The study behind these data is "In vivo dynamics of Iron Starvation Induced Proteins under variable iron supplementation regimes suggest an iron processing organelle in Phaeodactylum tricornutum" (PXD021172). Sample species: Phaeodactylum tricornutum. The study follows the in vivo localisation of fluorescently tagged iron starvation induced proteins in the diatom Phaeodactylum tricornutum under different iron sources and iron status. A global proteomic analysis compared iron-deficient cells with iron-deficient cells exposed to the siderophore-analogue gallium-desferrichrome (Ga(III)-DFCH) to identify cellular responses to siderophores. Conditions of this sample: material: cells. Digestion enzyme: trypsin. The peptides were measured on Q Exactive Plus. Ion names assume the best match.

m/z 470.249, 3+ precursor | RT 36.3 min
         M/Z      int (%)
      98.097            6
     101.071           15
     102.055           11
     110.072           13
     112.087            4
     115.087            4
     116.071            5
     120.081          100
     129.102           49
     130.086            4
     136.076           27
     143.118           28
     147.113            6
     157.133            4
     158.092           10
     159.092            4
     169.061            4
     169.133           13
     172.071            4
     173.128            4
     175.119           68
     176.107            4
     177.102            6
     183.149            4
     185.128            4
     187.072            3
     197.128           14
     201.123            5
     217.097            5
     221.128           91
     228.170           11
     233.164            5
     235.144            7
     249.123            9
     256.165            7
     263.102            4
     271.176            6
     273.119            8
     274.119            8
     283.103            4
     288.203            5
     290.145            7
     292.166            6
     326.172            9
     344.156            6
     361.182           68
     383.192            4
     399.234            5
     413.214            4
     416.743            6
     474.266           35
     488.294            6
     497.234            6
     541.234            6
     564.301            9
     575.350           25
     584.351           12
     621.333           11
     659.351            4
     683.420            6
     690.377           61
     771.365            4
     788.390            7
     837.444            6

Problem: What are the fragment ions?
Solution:
m/z 102.055: imm(E)
m/z 112.087: imm(R-NH3)
m/z 120.081: imm(F)
m/z 136.076: imm(Y)
m/z 157.133: int LA-CO
m/z 158.092: y1-NH3
m/z 169.061: int EG-H2O
m/z 169.133: int PV-CO
m/z 172.071: int GN
m/z 175.119: y1
m/z 185.128: int LA
m/z 187.072: int EG
m/z 197.128: int PV
m/z 273.119: y2-NH3
m/z 290.145: y2
m/z 292.166: b2
m/z 326.172: int PVE
m/z 344.156: y3-NH3
m/z 361.182: y3
m/z 383.192: int PVEG
m/z 474.266: y4
m/z 497.234: int PVEGN
m/z 621.333: y5
m/z 771.365: b7-NH3
m/z 788.390: b7

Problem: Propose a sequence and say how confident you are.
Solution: KYPVEGNFLADR
Match confidence: 90%

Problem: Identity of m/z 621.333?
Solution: m/z 621.333 = y5; the last 5 residues (FLADR), charge 1+.